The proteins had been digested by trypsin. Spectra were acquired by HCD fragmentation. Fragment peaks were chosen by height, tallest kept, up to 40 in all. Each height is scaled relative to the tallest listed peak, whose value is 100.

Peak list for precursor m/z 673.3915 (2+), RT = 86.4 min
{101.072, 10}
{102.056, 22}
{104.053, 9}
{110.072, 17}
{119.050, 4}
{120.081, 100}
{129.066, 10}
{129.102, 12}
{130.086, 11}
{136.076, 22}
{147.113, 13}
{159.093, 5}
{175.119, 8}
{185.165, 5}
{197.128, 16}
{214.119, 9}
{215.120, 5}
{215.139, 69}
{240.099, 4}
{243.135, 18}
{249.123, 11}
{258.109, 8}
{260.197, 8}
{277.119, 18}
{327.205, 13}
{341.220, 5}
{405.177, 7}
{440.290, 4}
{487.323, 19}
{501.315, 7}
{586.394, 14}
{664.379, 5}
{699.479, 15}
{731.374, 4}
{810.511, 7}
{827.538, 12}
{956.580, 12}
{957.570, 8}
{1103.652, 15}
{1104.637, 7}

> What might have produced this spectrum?
EIFEQLVNLLK (very high, 99%)

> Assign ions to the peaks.
101.072 is Imm-Q; 102.056 is a1; 120.081 is Imm-F; 129.102 is y1-H2O; 130.086 is y1-NH3; 147.113 is y1; 214.119 is int(VN); 215.139 is a2; 240.099 is int(EQ-H2O); 243.135 is b2; 249.123 is int(FE-CO); 258.109 is int(EQ); 260.197 is y2; 277.119 is int(FE); 327.205 is int(LVN); 341.220 is int(QLV); 405.177 is int(FEQ); 440.290 is int(LVNL); 487.323 is y4; 586.394 is y5; 699.479 is y6; 810.511 is y7-NH3; 827.538 is y7; 956.580 is y8; 1103.652 is y9